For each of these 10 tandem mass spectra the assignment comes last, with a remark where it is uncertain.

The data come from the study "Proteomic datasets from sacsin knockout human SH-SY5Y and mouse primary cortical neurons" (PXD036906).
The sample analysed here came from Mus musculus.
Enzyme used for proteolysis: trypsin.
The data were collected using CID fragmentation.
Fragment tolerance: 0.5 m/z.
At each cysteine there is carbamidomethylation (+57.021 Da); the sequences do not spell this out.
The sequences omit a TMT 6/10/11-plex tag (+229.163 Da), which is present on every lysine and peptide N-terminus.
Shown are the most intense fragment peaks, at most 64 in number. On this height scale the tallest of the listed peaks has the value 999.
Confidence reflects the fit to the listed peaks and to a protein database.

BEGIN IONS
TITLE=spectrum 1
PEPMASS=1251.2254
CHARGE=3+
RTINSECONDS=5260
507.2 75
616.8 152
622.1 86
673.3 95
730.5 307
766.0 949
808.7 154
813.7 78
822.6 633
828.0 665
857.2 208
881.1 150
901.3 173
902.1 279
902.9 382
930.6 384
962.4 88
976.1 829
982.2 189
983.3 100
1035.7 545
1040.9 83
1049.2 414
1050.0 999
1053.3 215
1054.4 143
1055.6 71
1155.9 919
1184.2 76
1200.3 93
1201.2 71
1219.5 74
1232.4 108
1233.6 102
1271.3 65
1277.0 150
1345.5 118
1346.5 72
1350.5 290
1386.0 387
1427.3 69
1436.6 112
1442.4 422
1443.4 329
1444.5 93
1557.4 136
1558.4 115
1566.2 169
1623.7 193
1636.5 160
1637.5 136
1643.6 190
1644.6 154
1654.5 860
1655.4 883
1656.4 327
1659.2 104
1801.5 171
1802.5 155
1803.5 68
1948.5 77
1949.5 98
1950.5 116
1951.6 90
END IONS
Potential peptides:
1. QTFTGHESDINAICFFPN[+0.9840]GNAFATGSDDATCR	fairly high, 90%
2. QTFTGHESDINAICFFPNGN[+0.9840]AFATGSDDATCR	very low, 5%
Elemental formula: C157[13C]4H236N43[15N]O56S2 | Theoretical neutral mass: 3750.6518 Da | Precursor mass error: +0.7 ppm | Explained intensity: 75% | Residues the ladder does not order: Q1-D9, G25-D27, A29-R32
Peak annotations, taking the likeliest candidate: 507.2 = y4, 616.8 = b9 2+, 622.1 = y5, 673.3 = b10 2+, 730.5 = b11 2+, 766.0 = b12 2+, 822.6 = b13 2+, 828.0 = y16 2+, 881.1 = y8, 901.3 = b6 or y17 2+, 902.1 = b14 2+, 976.1 = b15 2+, 982.2 = y9, 983.3 = y9 13C, 1040.9 = b16-NH3 2+ or b16-H2O 2+, 1049.2 = b16 2+ or y29 3+, 1053.3 = y10, 1054.4 = y10 13C, 1155.9 = b18 2+, 1184.2 = b19 2+, 1200.3 = y11, 1201.2 = y11 13C, 1232.4 = b9, 1233.6 = b9 13C, 1271.3 = y12, 1277.0 = b21 2+, 1345.5 = b10, 1346.5 = b10 13C, 1350.5 = b22 2+, 1386.0 = b23 2+, 1436.6 = b24 2+, 1442.4 = y14, 1443.4 = y14 13C, 1557.4 = y15, 1558.4 = y15 13C, 1566.2 = b27 2+, 1636.5 = y16-H2O, 1637.5 = y16-H2O 13C, 1643.6 = b13, 1644.6 = b13 13C, 1654.5 = y16, 1655.4 = y16 13C, 1801.5 = y17, 1802.5 = y17 13C, 1948.5 = y18, 1949.5 = y18 13C

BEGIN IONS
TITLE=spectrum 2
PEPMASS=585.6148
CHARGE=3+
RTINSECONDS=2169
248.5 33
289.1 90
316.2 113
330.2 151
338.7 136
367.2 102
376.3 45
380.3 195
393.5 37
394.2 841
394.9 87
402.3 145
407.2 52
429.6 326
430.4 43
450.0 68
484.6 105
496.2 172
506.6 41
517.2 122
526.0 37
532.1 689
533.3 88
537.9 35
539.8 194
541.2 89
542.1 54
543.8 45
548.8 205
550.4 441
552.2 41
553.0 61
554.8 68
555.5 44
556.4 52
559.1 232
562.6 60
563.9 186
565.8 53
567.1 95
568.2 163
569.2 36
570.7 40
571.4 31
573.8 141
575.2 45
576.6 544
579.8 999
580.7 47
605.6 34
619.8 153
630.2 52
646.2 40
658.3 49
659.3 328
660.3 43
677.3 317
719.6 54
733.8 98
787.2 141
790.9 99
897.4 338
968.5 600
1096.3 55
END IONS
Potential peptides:
1. HEYQAN[-17.0265]GPEDLNR	medium, 75%
Peak annotations: 289.1 = y2, 330.2 = b3 2+, 367.2 = b1, 394.2 = b4 2+, 402.3 = y3, 429.6 = b5 2+, 484.6 = y9 2+, 496.2 = b2, 517.2 = y4, 539.8 = y10-H2O 2+, 548.8 = y10 2+, 579.8 = p-H2O 3+, 619.8 = b9 2+, 630.2 = y11 2+, 646.2 = y5, 659.3 = b3, 660.3 = b3 13C, 677.3 = b10 2+, 733.8 = b11 2+, 787.2 = b4, 790.9 = b12 2+, 897.4 = y8, 968.5 = y9, 1096.3 = y10

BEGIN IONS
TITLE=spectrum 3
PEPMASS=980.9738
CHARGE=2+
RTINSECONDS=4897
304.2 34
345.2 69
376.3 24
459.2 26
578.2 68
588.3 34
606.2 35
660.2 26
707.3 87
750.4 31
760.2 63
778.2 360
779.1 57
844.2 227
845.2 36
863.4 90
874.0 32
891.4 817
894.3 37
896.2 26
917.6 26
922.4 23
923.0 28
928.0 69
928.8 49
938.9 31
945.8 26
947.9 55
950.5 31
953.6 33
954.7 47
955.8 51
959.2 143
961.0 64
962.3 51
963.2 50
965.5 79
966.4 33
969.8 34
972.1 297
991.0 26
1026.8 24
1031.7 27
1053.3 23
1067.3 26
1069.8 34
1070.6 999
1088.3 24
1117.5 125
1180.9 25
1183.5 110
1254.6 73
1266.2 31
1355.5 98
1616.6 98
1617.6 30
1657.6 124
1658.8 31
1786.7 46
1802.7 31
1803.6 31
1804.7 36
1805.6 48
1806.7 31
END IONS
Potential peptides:
1. DNFTAIPEGTN[-17.0265]GVEER	medium, 65%
Peak annotations: 304.2 = y2, 345.2 = b1, 459.2 = b2, 578.2 = a3, 588.3 = b3-H2O, 606.2 = b3, 707.3 = b4, 750.4 = a5, 760.2 = b5-H2O, 778.2 = b5, 779.1 = b5 13C, 844.2 = y8, 845.2 = y8 13C, 863.4 = a6, 891.4 = b6, 972.1 = p-H2O 2+, 1053.3 = y10-NH3, 1070.6 = y10, 1117.5 = b8, 1183.5 = y11, 1254.6 = y12, 1355.5 = y13, 1616.6 = y15, 1617.6 = y15 13C, 1657.6 = b14, 1658.8 = b14 13C, 1786.7 = b15

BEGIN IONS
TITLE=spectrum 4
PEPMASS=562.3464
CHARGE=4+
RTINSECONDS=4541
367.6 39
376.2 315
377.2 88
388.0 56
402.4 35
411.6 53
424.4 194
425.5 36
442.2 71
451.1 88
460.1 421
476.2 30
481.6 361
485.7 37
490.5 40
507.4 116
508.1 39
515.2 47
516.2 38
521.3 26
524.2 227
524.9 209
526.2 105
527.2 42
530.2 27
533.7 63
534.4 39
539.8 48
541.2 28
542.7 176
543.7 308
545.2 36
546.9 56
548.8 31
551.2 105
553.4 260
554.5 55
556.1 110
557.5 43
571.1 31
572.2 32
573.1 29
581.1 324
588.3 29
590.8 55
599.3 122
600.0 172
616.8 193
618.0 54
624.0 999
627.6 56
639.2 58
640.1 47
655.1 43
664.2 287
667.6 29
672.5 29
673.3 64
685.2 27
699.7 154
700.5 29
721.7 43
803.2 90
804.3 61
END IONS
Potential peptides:
1. LFPDTPLALEANKK with an M+2 precursor	high, 99%
Elemental formula: C96[13C]12H177N20[15N]3O27 | Theoretical neutral mass: 2243.3498 Da | Explained intensity: 38% | Residues the ladder does not order: L1-T5, P6-L7, N12-K13
Peak annotations: 376.2 = y1, 377.2 = y1 13C, 424.4 = y3 2+, 460.1 = y4 2+, 481.6 = y9 3+, 507.4 = b7 2+, 542.7 = b8 2+, 581.1 = y6 2+, 599.3 = b9 2+, 616.8 = y7 2+, 664.2 = b10 2+ or y8-H2O 2+, 699.7 = b11 2+

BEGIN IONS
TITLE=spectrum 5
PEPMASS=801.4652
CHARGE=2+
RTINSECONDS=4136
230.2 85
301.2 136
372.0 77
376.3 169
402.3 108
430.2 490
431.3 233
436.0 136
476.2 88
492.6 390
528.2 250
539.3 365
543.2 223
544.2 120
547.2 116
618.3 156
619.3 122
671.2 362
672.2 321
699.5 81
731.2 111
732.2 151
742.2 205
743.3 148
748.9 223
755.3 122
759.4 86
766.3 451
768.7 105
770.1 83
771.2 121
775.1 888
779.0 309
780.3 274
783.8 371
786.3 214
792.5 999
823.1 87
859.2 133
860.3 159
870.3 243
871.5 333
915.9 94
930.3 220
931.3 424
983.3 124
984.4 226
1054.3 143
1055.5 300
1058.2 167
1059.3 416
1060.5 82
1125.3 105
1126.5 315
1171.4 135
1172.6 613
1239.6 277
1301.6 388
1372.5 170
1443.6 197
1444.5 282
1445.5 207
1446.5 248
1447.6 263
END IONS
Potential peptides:
1. AELQAQ[+0.9840]LAALSTR	low, 50%
2. AELQ[+0.9840]AQLAALSTR	very low, 35%
Peak annotations, taking the likeliest candidate: 301.2 = b1, 402.3 = a2, 430.2 = b2, 476.2 = y4, 543.2 = b3, 547.2 = y5, 618.3 = y6, 671.2 = b4, 731.2 = y7, 792.5 = p-H2O 2+, 860.3 = y8, 871.5 = b6, 931.3 = y9, 984.4 = b7, 1055.5 = b8, 1059.3 = y10, 1060.5 = y10 13C, 1126.5 = b9, 1172.6 = y11, 1239.6 = b10, 1301.6 = y12

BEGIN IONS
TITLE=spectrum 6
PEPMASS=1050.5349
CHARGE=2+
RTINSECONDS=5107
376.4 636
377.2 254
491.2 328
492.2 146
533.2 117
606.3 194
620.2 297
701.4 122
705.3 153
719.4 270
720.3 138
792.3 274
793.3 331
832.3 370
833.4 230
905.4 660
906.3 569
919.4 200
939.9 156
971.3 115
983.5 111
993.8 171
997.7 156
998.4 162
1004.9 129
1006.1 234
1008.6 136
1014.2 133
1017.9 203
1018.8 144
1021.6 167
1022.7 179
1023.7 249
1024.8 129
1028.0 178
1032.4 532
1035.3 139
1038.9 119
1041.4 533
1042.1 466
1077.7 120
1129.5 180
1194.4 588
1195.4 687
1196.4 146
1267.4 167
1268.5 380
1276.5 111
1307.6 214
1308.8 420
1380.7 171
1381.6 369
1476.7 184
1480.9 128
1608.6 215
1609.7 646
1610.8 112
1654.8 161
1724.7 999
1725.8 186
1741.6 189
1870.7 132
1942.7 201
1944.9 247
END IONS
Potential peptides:
1. ESSSVLSCDISVDDK with an M+1 precursor	high, 99%
Elemental formula: C81[13C]8H149N19[15N]2O34S | Theoretical neutral mass: 2098.0506 Da | Explained intensity: 33% | Residues the ladder does not order: E1-S3, C8-D9
Peak annotations: 376.4 = y1, 491.2 = y2, 492.2 = y2 13C, 533.2 = b3, 606.3 = y3, 620.2 = b4, 701.4 = b5-H2O, 705.3 = y4, 719.4 = b5, 720.3 = b5 13C, 792.3 = y5, 832.3 = b6, 833.4 = b6 13C, 905.4 = y6, 919.4 = b7, 1194.4 = b9, 1267.4 = y9, 1307.6 = b10, 1380.7 = y10, 1608.6 = b13

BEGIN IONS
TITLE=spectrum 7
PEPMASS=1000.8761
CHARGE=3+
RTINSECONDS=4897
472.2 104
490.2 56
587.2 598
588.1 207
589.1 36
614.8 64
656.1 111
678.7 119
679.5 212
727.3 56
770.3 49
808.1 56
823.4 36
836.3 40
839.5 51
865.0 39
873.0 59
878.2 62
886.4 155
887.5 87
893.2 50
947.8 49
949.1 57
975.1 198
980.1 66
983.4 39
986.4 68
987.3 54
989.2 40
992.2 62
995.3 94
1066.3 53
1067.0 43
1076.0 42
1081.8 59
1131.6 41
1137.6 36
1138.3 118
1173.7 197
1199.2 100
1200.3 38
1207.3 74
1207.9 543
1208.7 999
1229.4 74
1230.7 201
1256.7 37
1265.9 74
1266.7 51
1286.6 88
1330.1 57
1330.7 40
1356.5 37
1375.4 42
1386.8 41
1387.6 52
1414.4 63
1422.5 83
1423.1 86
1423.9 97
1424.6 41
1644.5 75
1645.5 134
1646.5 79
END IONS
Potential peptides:
1. LEN[+0.9840]GLIKEPCGTPEYLAPEVVGR	fairly high, 95%
Elemental formula: C128[13C]8H220N30[15N]2O41S | Theoretical neutral mass: 2999.6044 Da | Precursor mass error: +0.7 ppm | Explained intensity: 36% | Residues the ladder does not order: L1-E2, G4-E8, P9-C10, P13-L16, P18-E19, V20-R23
Peak annotations: 472.2 = b2, 587.2 = b3, 588.1 = b3 13C, 656.1 = y6, 678.7 = b8 2+, 727.3 = y7, 886.4 = b12 2+, 986.4 = y9-NH3, 987.3 = y9-NH3 13C, 1137.6 = b16 2+, 1207.9 = y20 2+, 1229.4 = y11, 1286.6 = b19 2+, 1330.7 = y12, 1356.5 = b8, 1387.6 = y13, 1644.5 = y15

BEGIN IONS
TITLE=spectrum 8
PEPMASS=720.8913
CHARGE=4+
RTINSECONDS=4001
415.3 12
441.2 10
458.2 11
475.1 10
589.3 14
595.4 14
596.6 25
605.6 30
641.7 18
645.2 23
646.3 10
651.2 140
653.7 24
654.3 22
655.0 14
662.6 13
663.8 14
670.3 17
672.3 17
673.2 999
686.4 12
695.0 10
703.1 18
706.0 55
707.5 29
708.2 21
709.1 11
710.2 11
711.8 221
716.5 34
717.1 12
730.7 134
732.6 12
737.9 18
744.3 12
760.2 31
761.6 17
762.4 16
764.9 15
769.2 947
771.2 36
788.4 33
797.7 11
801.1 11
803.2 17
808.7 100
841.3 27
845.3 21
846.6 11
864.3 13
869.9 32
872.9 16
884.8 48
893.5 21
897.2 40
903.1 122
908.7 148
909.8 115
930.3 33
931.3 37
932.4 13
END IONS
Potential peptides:
1. MNLGVGAYRDDN[+0.9840]GKPYVLPSVR	fairly high, 85%
Elemental formula: C122[13C]8H208N32[15N]2O37S | Theoretical neutral mass: 2879.5369 Da | Precursor mass error: -0.3 ppm | Explained intensity: 67% | Residues the ladder does not order: M1-D11, G13-K14, P15-L18, P19-V21
Peak annotations: 651.2 = b14 3+, 673.2 = y10 2+, 711.8 = b11 2+, 730.7 = y11 2+, 769.2 = b12 2+, 808.7 = b18 3+, 903.1 = b21 3+

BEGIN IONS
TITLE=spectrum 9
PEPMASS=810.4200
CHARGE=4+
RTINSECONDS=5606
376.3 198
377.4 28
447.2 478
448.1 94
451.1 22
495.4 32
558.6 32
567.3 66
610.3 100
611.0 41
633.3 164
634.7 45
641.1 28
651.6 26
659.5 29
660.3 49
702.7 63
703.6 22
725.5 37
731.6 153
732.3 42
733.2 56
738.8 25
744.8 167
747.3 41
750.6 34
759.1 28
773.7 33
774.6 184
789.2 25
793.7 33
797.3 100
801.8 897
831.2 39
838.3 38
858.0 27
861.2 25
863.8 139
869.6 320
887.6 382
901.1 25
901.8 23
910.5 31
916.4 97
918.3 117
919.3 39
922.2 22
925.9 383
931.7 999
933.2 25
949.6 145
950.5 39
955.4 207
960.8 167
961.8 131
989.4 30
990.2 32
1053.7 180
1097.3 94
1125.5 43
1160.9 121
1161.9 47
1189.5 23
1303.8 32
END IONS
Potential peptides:
1. SGPFGQIFRPD[-18.0106]NFVFGQSGAGNNWAK	medium, 80%
Peak annotations: 376.3 = y1, 377.4 = y1 13C, 447.2 = y2, 448.1 = y2 13C, 567.3 = y9 2+, 610.3 = b9 2+, 633.3 = y3, 747.3 = y4, 887.6 = b14 2+, 916.4 = b7, 918.3 = y6, 919.3 = y6 13C, 960.8 = b15 2+, 1053.7 = b17 2+, 1097.3 = b18 2+, 1125.5 = b19 2+, 1160.9 = b20 2+, 1189.5 = b21 2+, 1303.8 = b23 2+

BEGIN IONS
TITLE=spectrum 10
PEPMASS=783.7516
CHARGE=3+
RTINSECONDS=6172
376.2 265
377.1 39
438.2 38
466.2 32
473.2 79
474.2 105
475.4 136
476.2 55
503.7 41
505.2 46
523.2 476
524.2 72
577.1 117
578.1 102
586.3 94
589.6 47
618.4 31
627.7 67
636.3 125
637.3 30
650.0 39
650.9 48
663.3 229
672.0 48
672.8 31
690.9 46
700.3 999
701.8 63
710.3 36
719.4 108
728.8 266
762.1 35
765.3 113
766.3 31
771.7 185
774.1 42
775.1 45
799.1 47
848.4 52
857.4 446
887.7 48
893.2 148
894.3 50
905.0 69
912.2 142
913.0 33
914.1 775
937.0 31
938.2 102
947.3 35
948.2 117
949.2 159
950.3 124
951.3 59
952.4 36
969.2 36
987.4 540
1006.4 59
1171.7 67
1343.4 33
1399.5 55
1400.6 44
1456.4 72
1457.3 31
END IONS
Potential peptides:
1. M[+15.9949]SSTFIGN[+0.9840]STAIQELFK	fairly high, 95%
Elemental formula: C99[13C]8H171N21[15N]2O33S | Theoretical neutral mass: 2348.2339 Da | Precursor mass error: -0.4 ppm | Explained intensity: 58% | Residues the ladder does not order: M1-F5, N8-S9, T10-A11
Peak annotations: 376.2 = y1, 503.7 = y6 2+, 505.2 = y2-H2O, 523.2 = y2, 524.2 = y2 13C, 577.1 = b9-H2O 2+, 586.3 = b9 2+, 589.6 = y8 2+, 627.7 = b10-H2O 2+, 636.3 = y3, 637.3 = y3 13C, 663.3 = b11-H2O 2+, 690.9 = y10 2+, 719.4 = y11 2+, 728.8 = b12 2+, 765.3 = y4, 766.3 = y4 13C, 799.1 = b5, 857.4 = b14 2+, 893.2 = y5, 912.2 = b6, 914.1 = b15 2+, 969.2 = b7, 987.4 = b16 2+ or y16 2+, 1006.4 = y6, 1343.4 = b11, 1456.4 = b12, 1457.3 = b12 13C